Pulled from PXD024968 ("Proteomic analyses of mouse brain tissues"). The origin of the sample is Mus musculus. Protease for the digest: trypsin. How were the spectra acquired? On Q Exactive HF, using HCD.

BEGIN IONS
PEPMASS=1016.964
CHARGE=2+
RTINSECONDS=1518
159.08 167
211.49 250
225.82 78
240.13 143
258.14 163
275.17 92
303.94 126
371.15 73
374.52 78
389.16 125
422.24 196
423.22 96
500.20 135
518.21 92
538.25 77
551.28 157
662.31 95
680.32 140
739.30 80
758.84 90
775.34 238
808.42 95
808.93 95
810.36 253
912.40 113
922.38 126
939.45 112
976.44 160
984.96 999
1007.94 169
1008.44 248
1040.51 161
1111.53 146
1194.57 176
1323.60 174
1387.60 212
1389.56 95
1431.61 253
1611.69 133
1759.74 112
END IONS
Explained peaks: 275.17 y2 +QK, 422.24 y3 +F, 551.28 y4 +E, 680.32 y5 +E, 808.42 y6 +K, 939.45 y7 +M, 1040.51 y8 +T, 1111.53 y9 +A, 1387.60 y11 +EM(+15.99), 159.08 b2 +SA, 389.16 b4 +ET, 518.21 b5 +E, 775.34 b7 +KE, 922.38 b8 +M(+15.99), 1611.69 b14, 258.14 y2-NH3, 662.31 y5-H2O, 371.15 b4-H2O, 500.20 b5-H2O, 984.96 parent-CH4SO++, 1007.94 parent-H2O++, 1008.44 parent-NH3++
Possible peptides:
  SAETEKEM(+15.99)ATMKEEFQK (confidence 99%)
Share of listed intensity explained: 62%
Backbone bonds with an ion: 13 of 16
Neutral mass: 2031.913 Da
Stretches of unproven order: S1-A2, E3-T4, Q16-K17